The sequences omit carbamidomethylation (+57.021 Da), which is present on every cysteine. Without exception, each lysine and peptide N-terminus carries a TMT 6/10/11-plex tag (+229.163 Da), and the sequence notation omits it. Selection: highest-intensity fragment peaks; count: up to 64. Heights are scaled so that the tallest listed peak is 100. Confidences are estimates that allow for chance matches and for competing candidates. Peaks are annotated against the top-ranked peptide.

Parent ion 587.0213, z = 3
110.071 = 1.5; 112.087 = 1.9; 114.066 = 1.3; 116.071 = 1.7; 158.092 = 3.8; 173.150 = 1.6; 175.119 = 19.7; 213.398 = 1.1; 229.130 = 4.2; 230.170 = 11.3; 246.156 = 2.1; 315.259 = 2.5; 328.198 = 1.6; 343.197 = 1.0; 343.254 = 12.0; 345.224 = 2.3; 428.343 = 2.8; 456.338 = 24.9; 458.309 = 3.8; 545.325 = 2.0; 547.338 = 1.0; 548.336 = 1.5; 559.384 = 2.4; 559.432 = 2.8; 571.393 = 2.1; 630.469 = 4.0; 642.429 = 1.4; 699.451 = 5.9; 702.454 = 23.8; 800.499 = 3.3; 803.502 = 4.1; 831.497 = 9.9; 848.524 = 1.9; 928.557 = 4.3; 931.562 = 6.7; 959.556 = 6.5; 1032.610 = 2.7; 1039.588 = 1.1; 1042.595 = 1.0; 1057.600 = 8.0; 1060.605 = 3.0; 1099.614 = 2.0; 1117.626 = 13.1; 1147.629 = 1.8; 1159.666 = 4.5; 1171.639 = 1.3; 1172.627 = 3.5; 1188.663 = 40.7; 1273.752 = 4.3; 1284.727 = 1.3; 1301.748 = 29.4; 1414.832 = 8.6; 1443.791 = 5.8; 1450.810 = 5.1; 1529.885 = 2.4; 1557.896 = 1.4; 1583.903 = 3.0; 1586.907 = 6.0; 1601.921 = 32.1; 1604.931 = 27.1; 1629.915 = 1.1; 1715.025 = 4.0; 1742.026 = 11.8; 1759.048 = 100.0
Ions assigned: 175.119: y_1 +R; 246.156: y_2 +A; 345.224: y_3 +V; 458.309: y_4 +I; 571.393: y_5 +I; 642.429: y_6 +A; 699.451: y_7 +G; 800.499: y_8 +T; 928.557: y_9 +Q; 1057.600: y_10 +E; 1172.627: y_11 +D; 702.454: b_2 +KD; 831.497: b_3 +E; 959.556: b_4 +Q; 1060.605: b_5 +T; 1117.626: b_6 +G; 1188.663: b_7 +A; 1301.748: b_8 +I; 1414.832: b_9 +I; 158.092: y_1-NH3; 229.130: y_2-NH3; 328.198: y_3-NH3; 1039.588: y_10-H2O; 1042.595: b_5-H2O; 1099.614: b_6-H2O; 1171.639: b_7-NH3; 1284.727: b_8-NH3; 559.432: a_1; 803.502: a_3; 931.562: a_4; 1032.610: a_5; 1273.752: a_8; 1759.048: precursor; 343.197: int TGAI; 112.087: immonium R-NH3; 230.170: cleaved tag
Call: KDEQTGAIIVAR
Probability: 99%
Mods: only the fixed ones
Calculated monoisotopic mass: 1758.0405 Da
Intensity explained: 67%
Cleavages seen: 11 of 11
Protein match: MAGUK p55 subfamily member 7 (MPP7, Q5T2T1)
Order not fixed by the main ion series: none

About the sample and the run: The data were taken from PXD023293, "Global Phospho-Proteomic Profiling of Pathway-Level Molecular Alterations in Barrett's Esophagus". The material is from Homo sapiens. Sample conditions: material: esophageal biopsy; multiplexed: Barrett's esophagus, paired adjacent normal and non-Barrett's control biopsies. The peptides come from proteins digested with trypsin. Recorded on Q Exactive HF-X. Where isotope peaks gave a fragment's charge, it was converted to its singly charged m/z.